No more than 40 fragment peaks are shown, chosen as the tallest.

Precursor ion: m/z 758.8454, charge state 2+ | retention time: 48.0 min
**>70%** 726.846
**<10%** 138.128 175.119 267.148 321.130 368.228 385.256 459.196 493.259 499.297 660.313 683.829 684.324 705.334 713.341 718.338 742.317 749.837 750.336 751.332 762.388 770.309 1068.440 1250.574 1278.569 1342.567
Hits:
  YGPFGPEM[Oxidation]TNPLR, carrying a sodium ion in place of a proton (+21.982 Da) at an undetermined site (confidence 0.40)
Assignments: 175.119 = y1 +R, 385.256 = y3 +PL, 499.297 = y4 +N, 770.309 = b7, 1342.567 = b12, 368.228 = y3-NH3, 1278.569 = y11-H2O, 1068.440 = b10-CH4SO, 742.317 = a7, 726.846 = precursor-CH4SO++, 749.837 = precursor-H2O++, 750.336 = precursor-NH3++

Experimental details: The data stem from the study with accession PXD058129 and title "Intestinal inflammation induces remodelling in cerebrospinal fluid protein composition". Sample organism: Mus musculus. Experimental condition: material: cerebrospinal fluid; extract: ENRICH-iST bead enrichment. The protease here was trypsin. Spectrometer: Q Exactive.